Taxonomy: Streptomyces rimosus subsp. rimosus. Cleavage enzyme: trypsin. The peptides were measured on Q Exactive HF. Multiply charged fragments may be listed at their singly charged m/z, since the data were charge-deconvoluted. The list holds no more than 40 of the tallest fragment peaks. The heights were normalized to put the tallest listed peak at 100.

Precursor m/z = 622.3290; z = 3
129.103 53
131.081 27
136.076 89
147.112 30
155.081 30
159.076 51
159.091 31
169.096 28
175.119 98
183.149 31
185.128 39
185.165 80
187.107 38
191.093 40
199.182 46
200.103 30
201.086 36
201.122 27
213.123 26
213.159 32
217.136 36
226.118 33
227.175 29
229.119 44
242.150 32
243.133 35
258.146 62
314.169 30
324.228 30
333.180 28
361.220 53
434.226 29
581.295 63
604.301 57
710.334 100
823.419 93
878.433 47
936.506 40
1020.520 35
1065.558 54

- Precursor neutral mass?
  In daltons, 1863.965, from (m/z − 1.00728) × 3.

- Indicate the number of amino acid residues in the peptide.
  The peptide is 18 residues long.

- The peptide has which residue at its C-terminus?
  K (lysine).

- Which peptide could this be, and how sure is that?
  SAVIGAAMVEILEFTGEK
Certainty: confident, 99%

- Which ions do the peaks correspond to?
  147.112: y1, 333.180: y3, 434.226: y4, 581.295: y5, 710.334: y6, 823.419: y7, 936.506: y8, 1065.558: y9, 159.076: b2, 258.146: b3, 129.103: y1-H2O, 131.081: a2, 200.103: int GAA, 242.150: int IGA

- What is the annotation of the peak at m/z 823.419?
  Identity of m/z 823.419: y7 - the last 7 residues (LEFTGEK), charge 1+.

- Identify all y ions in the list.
  y1, y3, y4, y5, y6, y7, y8 and y9.

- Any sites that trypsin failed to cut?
  Count: 0.

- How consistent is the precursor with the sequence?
  Calculated m/z 622.3290 implies an error of 0.0 ppm.